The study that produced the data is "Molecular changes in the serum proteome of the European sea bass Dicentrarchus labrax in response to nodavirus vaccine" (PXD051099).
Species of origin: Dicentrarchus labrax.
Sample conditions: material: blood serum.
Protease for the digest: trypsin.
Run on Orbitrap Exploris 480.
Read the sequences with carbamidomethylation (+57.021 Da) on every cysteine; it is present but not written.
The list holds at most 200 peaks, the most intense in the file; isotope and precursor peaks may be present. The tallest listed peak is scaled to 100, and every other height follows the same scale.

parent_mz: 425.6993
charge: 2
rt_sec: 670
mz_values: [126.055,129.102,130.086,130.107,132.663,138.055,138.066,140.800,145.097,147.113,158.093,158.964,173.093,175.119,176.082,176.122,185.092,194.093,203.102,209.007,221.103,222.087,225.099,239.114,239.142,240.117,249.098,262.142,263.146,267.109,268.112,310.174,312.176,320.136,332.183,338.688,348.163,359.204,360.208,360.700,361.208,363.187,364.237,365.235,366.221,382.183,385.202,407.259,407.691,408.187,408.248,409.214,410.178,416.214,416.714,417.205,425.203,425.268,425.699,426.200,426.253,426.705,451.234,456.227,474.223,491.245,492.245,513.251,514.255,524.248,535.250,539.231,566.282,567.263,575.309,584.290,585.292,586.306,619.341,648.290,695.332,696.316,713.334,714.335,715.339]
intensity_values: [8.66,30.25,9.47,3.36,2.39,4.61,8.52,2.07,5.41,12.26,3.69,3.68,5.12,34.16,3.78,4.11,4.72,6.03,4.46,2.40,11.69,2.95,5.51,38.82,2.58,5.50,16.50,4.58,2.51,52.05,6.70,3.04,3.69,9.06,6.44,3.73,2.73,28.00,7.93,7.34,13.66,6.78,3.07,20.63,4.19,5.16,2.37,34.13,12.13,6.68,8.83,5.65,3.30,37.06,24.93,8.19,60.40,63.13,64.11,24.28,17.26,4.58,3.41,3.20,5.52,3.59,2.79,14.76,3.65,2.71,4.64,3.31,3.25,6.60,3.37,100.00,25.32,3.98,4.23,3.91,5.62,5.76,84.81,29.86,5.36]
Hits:
  HEAGSGHR (99%)
Chemical formula: C33H51N15O12
Share of listed intensity explained: 49%
Backbone bonds with an ion: 6 of 7
Protein match: Cystatin fetuin-B-type domain-containing protein (A0A8P4G3X5)
Position in protein: 332-339
Protein's organism: Dicentrarchus labrax
Neutral mass: 849.384 Da
Cleavage: one end was not made by the enzyme
Fragment ions:
| m/z | ion |
|---|---|
| 158.09 | y1-NH3 |
| 175.12 | y1 |
| 176.12 | y1 isotope |
| 239.11 | a2 |
| 240.12 | a2 isotope |
| 249.10 | b2-H2O |
| 267.11 | b2 |
| 268.11 | b2 isotope |
| 312.18 | y2 |
| 320.14 | b3-H2O |
| 348.16 | y7-H2O²⁺ |
| 425.70 | parent²⁺ |
| 426.20 | parent²⁺ isotope |
| 426.71 | parent²⁺ 2nd isotope |
| 456.23 | y4 |
| 513.25 | y5 |
| 514.26 | y5 isotope |
| 539.23 | b6 |
| 566.28 | y6-H2O |
| 567.26 | y6-NH3 |
| 584.29 | y6 |
| 585.29 | y6 isotope |
| 695.33 | y7-H2O |
| 696.32 | y7-NH3 |
| 713.33 | y7 |
| 714.34 | y7 isotope |
| 715.34 | y7 2nd isotope |